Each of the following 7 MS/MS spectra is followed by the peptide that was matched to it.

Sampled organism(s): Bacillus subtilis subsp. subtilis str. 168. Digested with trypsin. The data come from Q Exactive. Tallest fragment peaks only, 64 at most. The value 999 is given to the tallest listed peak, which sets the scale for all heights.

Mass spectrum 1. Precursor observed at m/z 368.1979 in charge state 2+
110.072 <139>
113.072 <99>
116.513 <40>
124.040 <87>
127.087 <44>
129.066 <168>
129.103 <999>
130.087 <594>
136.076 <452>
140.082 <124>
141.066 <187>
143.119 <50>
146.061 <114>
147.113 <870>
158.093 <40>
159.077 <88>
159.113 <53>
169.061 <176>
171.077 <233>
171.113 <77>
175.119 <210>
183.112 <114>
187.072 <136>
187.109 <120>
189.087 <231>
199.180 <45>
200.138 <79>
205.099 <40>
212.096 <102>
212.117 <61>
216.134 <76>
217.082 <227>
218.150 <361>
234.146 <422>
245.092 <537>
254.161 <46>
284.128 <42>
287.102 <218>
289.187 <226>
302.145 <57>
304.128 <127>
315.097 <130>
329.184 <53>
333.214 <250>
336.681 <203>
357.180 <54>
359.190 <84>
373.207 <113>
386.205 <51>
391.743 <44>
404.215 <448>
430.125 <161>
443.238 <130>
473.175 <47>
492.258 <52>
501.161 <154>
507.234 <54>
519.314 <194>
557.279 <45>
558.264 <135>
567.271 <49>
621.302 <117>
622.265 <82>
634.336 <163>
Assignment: TDSVVSK
Reliability: highly likely, 90%
Other contenders: none
Modifications: none
Bonds covered: 5 of 6
Annotated peaks:
110.072 <139> [none]
113.072 <99> [none]
116.513 <40> [none]
124.040 <87> [none]
127.087 <44> [none]
129.066 <168> [none]
129.103 <999> [y1-H2O]
130.087 <594> [y1-NH3]
136.076 <452> [none]
140.082 <124> [none]
141.066 <187> [none]
143.119 <50> [none]
146.061 <114> [none]
147.113 <870> [y1]
158.093 <40> [none]
159.077 <88> [none]
159.113 <53> [none]
169.061 <176> [none]
171.077 <233> [none]
171.113 <77> [none]
175.119 <210> [none]
183.112 <114> [none]
187.072 <136> [none]
187.109 <120> [none]
189.087 <231> [a2]
199.180 <45> [none]
200.138 <79> [none]
205.099 <40> [none]
212.096 <102> [none]
212.117 <61> [none]
216.134 <76> [y2-H2O]
217.082 <227> [b2]
218.150 <361> [none]
234.146 <422> [y2]
245.092 <537> [none]
254.161 <46> [none]
284.128 <42> [none]
287.102 <218> [none]
289.187 <226> [none]
302.145 <57> [none]
304.128 <127> [none]
315.097 <130> [none]
329.184 <53> [none]
333.214 <250> [y3]
336.681 <203> [none]
357.180 <54> [none]
359.190 <84> [precursor-H2O^2]
373.207 <113> [internal SVVS]
386.205 <51> [none]
391.743 <44> [none]
404.215 <448> [none]
430.125 <161> [none]
443.238 <130> [none]
473.175 <47> [none]
492.258 <52> [none]
501.161 <154> [none]
507.234 <54> [none]
519.314 <194> [y5]
557.279 <45> [none]
558.264 <135> [none]
567.271 <49> [none]
621.302 <117> [none]
622.265 <82> [none]
634.336 <163> [y6]

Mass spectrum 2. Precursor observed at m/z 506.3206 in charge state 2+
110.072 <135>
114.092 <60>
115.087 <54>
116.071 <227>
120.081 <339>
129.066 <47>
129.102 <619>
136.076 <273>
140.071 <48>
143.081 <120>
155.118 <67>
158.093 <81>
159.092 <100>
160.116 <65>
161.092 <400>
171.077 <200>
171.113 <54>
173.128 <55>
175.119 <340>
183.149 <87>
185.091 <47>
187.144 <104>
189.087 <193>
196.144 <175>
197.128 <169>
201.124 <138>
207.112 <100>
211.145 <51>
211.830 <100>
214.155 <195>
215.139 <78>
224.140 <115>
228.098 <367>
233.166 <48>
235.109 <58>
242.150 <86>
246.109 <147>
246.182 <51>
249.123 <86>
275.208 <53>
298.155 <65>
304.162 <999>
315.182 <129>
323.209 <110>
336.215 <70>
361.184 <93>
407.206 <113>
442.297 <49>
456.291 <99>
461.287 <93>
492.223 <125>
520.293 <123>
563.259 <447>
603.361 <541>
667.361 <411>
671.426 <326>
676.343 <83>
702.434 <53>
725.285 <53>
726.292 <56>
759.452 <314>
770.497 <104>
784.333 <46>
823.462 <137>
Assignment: QIVPIWKK
Reliability: highly likely, 90%
Other contenders: none
Modifications: none
Bonds covered: 5 of 7
Annotated peaks:
110.072 <135> [none]
114.092 <60> [none]
115.087 <54> [none]
116.071 <227> [none]
120.081 <339> [none]
129.066 <47> [none]
129.102 <619> [y1-H2O]
136.076 <273> [none]
140.071 <48> [none]
143.081 <120> [none]
155.118 <67> [none]
158.093 <81> [none]
159.092 <100> [imm(W)]
160.116 <65> [none]
161.092 <400> [none]
171.077 <200> [none]
171.113 <54> [none]
173.128 <55> [none]
175.119 <340> [none]
183.149 <87> [none]
185.091 <47> [none]
187.144 <104> [none]
189.087 <193> [none]
196.144 <175> [none]
197.128 <169> [none]
201.124 <138> [none]
207.112 <100> [none]
211.145 <51> [none]
211.830 <100> [none]
214.155 <195> [a2]
215.139 <78> [none]
224.140 <115> [b2-H2O]
228.098 <367> [none]
233.166 <48> [none]
235.109 <58> [none]
242.150 <86> [b2]
246.109 <147> [none]
246.182 <51> [none]
249.123 <86> [none]
275.208 <53> [y2]
298.155 <65> [none]
304.162 <999> [none]
315.182 <129> [none]
323.209 <110> [b3-H2O]
336.215 <70> [y5^2]
361.184 <93> [none]
407.206 <113> [none]
442.297 <49> [y7^2]
456.291 <99> [none]
461.287 <93> [y3]
492.223 <125> [none]
520.293 <123> [none]
563.259 <447> [none]
603.361 <541> [none]
667.361 <411> [none]
671.426 <326> [y5]
676.343 <83> [none]
702.434 <53> [none]
725.285 <53> [none]
726.292 <56> [none]
759.452 <314> [none]
770.497 <104> [y6]
784.333 <46> [none]
823.462 <137> [none]

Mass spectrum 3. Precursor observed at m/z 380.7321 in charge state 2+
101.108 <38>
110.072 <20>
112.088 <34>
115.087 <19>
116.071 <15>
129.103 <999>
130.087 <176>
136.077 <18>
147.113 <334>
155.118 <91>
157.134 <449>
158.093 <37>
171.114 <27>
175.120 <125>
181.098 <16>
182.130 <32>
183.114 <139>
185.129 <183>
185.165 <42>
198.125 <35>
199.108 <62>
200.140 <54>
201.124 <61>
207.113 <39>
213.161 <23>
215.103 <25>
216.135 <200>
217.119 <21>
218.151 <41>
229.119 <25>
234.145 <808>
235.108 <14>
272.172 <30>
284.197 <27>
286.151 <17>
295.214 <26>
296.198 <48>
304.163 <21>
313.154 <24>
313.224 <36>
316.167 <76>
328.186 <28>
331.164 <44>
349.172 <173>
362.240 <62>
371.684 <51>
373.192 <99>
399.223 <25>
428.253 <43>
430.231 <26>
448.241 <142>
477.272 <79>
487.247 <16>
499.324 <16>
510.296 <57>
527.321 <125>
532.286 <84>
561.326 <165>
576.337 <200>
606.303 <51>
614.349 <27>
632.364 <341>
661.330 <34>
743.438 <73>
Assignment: KAIVDSK
Reliability: almost certain, 99%
Other contenders: none
Modifications: none
Bonds covered: 6 of 6
Annotated peaks:
101.108 <38> [a1]
110.072 <20> [none]
112.088 <34> [none]
115.087 <19> [none]
116.071 <15> [none]
129.103 <999> [y1-H2O]
130.087 <176> [y1-NH3]
136.077 <18> [none]
147.113 <334> [y1]
155.118 <91> [none]
157.134 <449> [internal AI-CO]
158.093 <37> [none]
171.114 <27> [none]
175.120 <125> [none]
181.098 <16> [none]
182.130 <32> [b2-H2O]
183.114 <139> [b2-NH3]
185.129 <183> [internal AI]
185.165 <42> [internal IV-CO]
198.125 <35> [none]
199.108 <62> [none]
200.140 <54> [b2]
201.124 <61> [none]
207.113 <39> [none]
213.161 <23> [internal IV]
215.103 <25> [internal VD]
216.135 <200> [y2-H2O]
217.119 <21> [y2-NH3]
218.151 <41> [none]
229.119 <25> [none]
234.145 <808> [y2]
235.108 <14> [none]
272.172 <30> [none]
284.197 <27> [internal AIV]
286.151 <17> [none]
295.214 <26> [b3-H2O]
296.198 <48> [b3-NH3]
304.163 <21> [none]
313.154 <24> [none]
313.224 <36> [b3]
316.167 <76> [none]
328.186 <28> [internal IVD]
331.164 <44> [y3-H2O]
349.172 <173> [y3]
362.240 <62> [none]
371.684 <51> [none]
373.192 <99> [none]
399.223 <25> [internal AIVD]
428.253 <43> [none]
430.231 <26> [y4-H2O]
448.241 <142> [y4]
477.272 <79> [none]
487.247 <16> [none]
499.324 <16> [a5]
510.296 <57> [b5-NH3]
527.321 <125> [b5]
532.286 <84> [none]
561.326 <165> [y5]
576.337 <200> [none]
606.303 <51> [none]
614.349 <27> [b6]
632.364 <341> [y6]
661.330 <34> [none]
743.438 <73> [none]

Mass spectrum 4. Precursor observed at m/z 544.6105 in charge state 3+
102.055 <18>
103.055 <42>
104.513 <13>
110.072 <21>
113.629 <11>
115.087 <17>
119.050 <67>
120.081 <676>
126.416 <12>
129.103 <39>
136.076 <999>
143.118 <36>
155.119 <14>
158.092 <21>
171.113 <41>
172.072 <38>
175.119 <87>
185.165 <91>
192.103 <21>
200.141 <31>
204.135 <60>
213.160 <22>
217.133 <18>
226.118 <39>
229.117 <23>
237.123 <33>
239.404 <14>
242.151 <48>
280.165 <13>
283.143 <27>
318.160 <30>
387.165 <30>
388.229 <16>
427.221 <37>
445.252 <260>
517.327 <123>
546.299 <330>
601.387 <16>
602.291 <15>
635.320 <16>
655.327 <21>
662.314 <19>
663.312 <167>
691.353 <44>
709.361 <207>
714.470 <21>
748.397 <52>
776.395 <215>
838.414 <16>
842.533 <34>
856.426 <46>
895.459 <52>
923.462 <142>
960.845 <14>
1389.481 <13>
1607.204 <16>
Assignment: DDRLYLFYTGNVR
Reliability: almost certain, 99%
Other contenders: none
Modifications: none
Bonds covered: 8 of 12
Annotated peaks:
102.055 <18> [none]
103.055 <42> [none]
104.513 <13> [none]
110.072 <21> [none]
113.629 <11> [none]
115.087 <17> [none]
119.050 <67> [none]
120.081 <676> [imm(F)]
126.416 <12> [none]
129.103 <39> [none]
136.076 <999> [imm(Y)]
143.118 <36> [none]
155.119 <14> [none]
158.092 <21> [y1-NH3]
171.113 <41> [none]
172.072 <38> [internal GN]
175.119 <87> [y1]
185.165 <91> [none]
192.103 <21> [none]
200.141 <31> [none]
204.135 <60> [none]
213.160 <22> [none]
217.133 <18> [none]
226.118 <39> [none]
229.117 <23> [none]
237.123 <33> [none]
239.404 <14> [none]
242.151 <48> [none]
280.165 <13> [none]
283.143 <27> [none]
318.160 <30> [none]
387.165 <30> [b3]
388.229 <16> [y3]
427.221 <37> [none]
445.252 <260> [y4]
517.327 <123> [none]
546.299 <330> [y5]
601.387 <16> [none]
602.291 <15> [none]
635.320 <16> [none]
655.327 <21> [none]
662.314 <19> [none]
663.312 <167> [b5]
691.353 <44> [y6-H2O]
709.361 <207> [y6]
714.470 <21> [none]
748.397 <52> [a6]
776.395 <215> [b6]
838.414 <16> [y7-H2O]
842.533 <34> [none]
856.426 <46> [y7]
895.459 <52> [none]
923.462 <142> [b7]
960.845 <14> [none]
1389.481 <13> [none]
1607.204 <16> [none]

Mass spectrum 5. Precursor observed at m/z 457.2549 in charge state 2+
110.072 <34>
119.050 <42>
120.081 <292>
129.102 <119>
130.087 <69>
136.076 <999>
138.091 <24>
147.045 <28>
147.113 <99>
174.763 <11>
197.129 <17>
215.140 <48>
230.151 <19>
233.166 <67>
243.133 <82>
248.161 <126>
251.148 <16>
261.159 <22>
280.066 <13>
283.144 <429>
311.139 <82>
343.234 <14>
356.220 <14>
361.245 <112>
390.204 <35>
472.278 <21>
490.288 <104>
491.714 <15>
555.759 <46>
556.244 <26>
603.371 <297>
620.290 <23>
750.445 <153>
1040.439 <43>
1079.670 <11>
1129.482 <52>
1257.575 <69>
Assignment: YFIELTK
Reliability: almost certain, 99%
Other contenders: none
Modifications: none
Bonds covered: 6 of 6
Annotated peaks:
110.072 <34> [none]
119.050 <42> [none]
120.081 <292> [imm(F)]
129.102 <119> [y1-H2O]
130.087 <69> [y1-NH3]
136.076 <999> [imm(Y)]
138.091 <24> [none]
147.045 <28> [none]
147.113 <99> [y1]
174.763 <11> [none]
197.129 <17> [internal LT-H2O]
215.140 <48> [internal LT]
230.151 <19> [y2-H2O]
233.166 <67> [internal FI-CO]
243.133 <82> [internal IE]
248.161 <126> [y2]
251.148 <16> [none]
261.159 <22> [internal FI]
280.066 <13> [none]
283.144 <429> [a2]
311.139 <82> [b2]
343.234 <14> [y3-H2O]
356.220 <14> [internal IEL]
361.245 <112> [y3]
390.204 <35> [internal FIE]
472.278 <21> [y4-H2O]
490.288 <104> [y4]
491.714 <15> [none]
555.759 <46> [none]
556.244 <26> [none]
603.371 <297> [y5]
620.290 <23> [none]
750.445 <153> [y6]
1040.439 <43> [none]
1079.670 <11> [none]
1129.482 <52> [none]
1257.575 <69> [none]

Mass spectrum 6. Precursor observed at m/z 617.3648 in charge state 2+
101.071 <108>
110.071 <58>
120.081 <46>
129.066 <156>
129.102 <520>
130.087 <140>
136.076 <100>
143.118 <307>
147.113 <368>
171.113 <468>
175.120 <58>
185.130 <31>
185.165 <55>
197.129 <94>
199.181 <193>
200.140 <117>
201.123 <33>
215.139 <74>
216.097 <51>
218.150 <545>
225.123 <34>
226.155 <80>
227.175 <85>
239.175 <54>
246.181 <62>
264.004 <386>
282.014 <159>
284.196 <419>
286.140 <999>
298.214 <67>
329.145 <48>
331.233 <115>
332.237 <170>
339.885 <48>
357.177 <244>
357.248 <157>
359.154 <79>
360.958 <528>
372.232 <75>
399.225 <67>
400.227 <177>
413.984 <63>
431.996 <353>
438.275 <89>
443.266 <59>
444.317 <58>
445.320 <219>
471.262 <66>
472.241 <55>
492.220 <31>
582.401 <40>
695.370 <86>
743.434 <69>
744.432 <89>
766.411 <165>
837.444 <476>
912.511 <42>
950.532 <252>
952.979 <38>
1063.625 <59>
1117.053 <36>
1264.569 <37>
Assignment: AVIIAAGAEYKK
Reliability: almost certain, 99%
Other contenders: none
Modifications: none
Bonds covered: 7 of 11
Annotated peaks:
101.071 <108> [none]
110.071 <58> [none]
120.081 <46> [none]
129.066 <156> [none]
129.102 <520> [y1-H2O]
130.087 <140> [y1-NH3]
136.076 <100> [imm(Y)]
143.118 <307> [a2]
147.113 <368> [y1]
171.113 <468> [b2]
175.120 <58> [none]
185.130 <31> [none]
185.165 <55> [none]
197.129 <94> [none]
199.181 <193> [none]
200.140 <117> [none]
201.123 <33> [none]
215.139 <74> [none]
216.097 <51> [none]
218.150 <545> [none]
225.123 <34> [none]
226.155 <80> [none]
227.175 <85> [none]
239.175 <54> [none]
246.181 <62> [none]
264.004 <386> [none]
282.014 <159> [none]
284.196 <419> [b3]
286.140 <999> [none]
298.214 <67> [internal IIA]
329.145 <48> [internal AGAE]
331.233 <115> [none]
332.237 <170> [none]
339.885 <48> [none]
357.177 <244> [none]
357.248 <157> [none]
359.154 <79> [none]
360.958 <528> [none]
372.232 <75> [none]
399.225 <67> [none]
400.227 <177> [none]
413.984 <63> [none]
431.996 <353> [none]
438.275 <89> [y3]
443.266 <59> [none]
444.317 <58> [none]
445.320 <219> [none]
471.262 <66> [none]
472.241 <55> [none]
492.220 <31> [none]
582.401 <40> [none]
695.370 <86> [y6]
743.434 <69> [none]
744.432 <89> [none]
766.411 <165> [y7]
837.444 <476> [y8]
912.511 <42> [none]
950.532 <252> [y9]
952.979 <38> [none]
1063.625 <59> [y10]
1117.053 <36> [none]
1264.569 <37> [none]

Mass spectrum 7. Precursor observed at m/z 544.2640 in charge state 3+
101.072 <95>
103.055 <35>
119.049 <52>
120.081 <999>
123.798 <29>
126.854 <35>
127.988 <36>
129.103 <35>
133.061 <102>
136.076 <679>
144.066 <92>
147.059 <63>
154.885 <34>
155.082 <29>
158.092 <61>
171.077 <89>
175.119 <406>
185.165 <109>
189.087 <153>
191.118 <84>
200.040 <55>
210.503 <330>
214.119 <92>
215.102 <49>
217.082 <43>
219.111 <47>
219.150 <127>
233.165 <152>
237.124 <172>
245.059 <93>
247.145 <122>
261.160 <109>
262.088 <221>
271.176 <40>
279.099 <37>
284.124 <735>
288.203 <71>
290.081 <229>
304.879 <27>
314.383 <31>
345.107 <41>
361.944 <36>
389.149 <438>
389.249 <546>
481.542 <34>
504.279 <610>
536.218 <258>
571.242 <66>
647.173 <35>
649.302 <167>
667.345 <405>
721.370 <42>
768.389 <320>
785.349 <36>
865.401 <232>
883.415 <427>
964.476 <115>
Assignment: DC[+71.0371]VFLVDTYDTLR
Reliability: highly likely, 90%
Other contenders: none
Annotated peaks:
101.072 <95> [none]
103.055 <35> [none]
119.049 <52> [none]
120.081 <999> [imm(F)]
123.798 <29> [none]
126.854 <35> [none]
127.988 <36> [none]
129.103 <35> [none]
133.061 <102> [none]
136.076 <679> [imm(Y)]
144.066 <92> [none]
147.059 <63> [none]
154.885 <34> [none]
155.082 <29> [none]
158.092 <61> [y1-NH3]
171.077 <89> [none]
175.119 <406> [y1]
185.165 <109> [none]
189.087 <153> [internal DT-CO]
191.118 <84> [none]
200.040 <55> [none]
210.503 <330> [none]
214.119 <92> [none]
215.102 <49> [internal VD]
217.082 <43> [internal DT]
219.111 <47> [none]
219.150 <127> [internal VF-CO]
233.165 <152> [internal FL-CO]
237.124 <172> [none]
245.059 <93> [none]
247.145 <122> [internal VF]
261.160 <109> [internal FL]
262.088 <221> [a2]
271.176 <40> [y2-NH3]
279.099 <37> [internal YD]
284.124 <735> [none]
288.203 <71> [y2]
290.081 <229> [b2]
304.879 <27> [none]
314.383 <31> [none]
345.107 <41> [none]
361.944 <36> [none]
389.149 <438> [b3]
389.249 <546> [y3]
481.542 <34> [none]
504.279 <610> [y4]
536.218 <258> [b4]
571.242 <66> [none]
647.173 <35> [none]
649.302 <167> [b5]
667.345 <405> [y5]
721.370 <42> [none]
768.389 <320> [y6]
785.349 <36> [none]
865.401 <232> [y7-H2O]
883.415 <427> [y7]
964.476 <115> [y8-H2O]